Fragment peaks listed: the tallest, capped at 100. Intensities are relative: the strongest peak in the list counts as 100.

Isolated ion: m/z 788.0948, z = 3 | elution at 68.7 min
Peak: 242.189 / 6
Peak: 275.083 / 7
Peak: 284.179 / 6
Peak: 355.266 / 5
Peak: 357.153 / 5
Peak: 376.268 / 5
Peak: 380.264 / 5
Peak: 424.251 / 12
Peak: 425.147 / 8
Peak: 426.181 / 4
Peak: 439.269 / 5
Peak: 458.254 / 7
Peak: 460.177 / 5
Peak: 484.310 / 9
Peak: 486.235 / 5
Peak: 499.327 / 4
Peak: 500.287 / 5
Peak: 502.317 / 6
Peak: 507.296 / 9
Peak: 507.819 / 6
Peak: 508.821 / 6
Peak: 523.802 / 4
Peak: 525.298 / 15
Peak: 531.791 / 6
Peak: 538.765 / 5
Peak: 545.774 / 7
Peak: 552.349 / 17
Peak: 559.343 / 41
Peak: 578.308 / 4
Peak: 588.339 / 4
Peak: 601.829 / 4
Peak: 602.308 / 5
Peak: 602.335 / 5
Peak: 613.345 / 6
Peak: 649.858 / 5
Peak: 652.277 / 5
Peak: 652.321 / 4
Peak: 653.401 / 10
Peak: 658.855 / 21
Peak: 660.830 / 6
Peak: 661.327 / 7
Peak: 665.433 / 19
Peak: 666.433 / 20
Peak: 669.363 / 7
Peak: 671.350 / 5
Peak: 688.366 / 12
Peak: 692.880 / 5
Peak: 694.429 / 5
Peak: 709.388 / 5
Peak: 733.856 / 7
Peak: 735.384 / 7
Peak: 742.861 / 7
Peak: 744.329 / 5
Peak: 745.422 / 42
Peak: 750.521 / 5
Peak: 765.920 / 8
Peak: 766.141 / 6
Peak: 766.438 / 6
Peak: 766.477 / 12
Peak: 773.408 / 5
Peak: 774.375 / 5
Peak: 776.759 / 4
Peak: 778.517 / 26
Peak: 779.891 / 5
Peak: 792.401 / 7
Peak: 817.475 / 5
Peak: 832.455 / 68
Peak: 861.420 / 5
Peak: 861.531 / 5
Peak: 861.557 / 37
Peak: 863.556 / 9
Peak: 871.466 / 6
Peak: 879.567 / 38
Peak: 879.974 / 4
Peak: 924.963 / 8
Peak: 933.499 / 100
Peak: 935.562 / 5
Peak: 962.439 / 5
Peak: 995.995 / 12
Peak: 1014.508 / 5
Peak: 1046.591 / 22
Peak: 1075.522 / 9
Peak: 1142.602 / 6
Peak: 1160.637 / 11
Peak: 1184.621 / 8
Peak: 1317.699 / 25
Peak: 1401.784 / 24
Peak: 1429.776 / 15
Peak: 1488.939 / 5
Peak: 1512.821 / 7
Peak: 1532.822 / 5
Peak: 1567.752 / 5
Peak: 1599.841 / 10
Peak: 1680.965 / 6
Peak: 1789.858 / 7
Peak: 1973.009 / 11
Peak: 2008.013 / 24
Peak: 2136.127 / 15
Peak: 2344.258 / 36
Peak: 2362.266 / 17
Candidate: LLKPGGVLTYC(+57.02)NLTSWGELLK [firm, 99%]
Monoisotopic mass: 2361.2766 Da
Precursor error: -6.0 ppm
Precursor neutral mass: 2361.263 Da
Fragment matches:
502.317 → y4
559.343 → y5
745.422 → y6
832.455 → y7
933.499 → y8
1046.591 → y9
523.802 → y9²⁺
1160.637 → y10
660.830 → y11²⁺
2008.013 → y18
2136.127 → y19
355.266 → b3
665.433 → b7
778.517 → b8
879.567 → b9
601.829 → b11²⁺
658.855 → b12²⁺
1429.776 → b13
765.920 → b14²⁺
484.310 → y4-H2O
458.254 → y8-H2O²⁺
1142.602 → y10-H2O
652.321 → y11-NH3²⁺
733.856 → y12-NH3²⁺
1567.752 → y13-NH3
995.995 → y18-NH3²⁺
861.557 → b9-H2O
649.858 → b12-H2O²⁺
1512.821 → b14-H2O
1599.841 → b15-H2O
1973.009 → b18-NH3
750.521 → a8
1401.784 → a13
2362.266 → precursor
425.147 → int TYC(+57.02)
486.235 → int WGEL
525.298 → int PGGVLT
602.335 → b11²⁺ isotope
661.327 → y11²⁺ isotope

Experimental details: Digest: trypsin. The instrument was timsTOF Pro.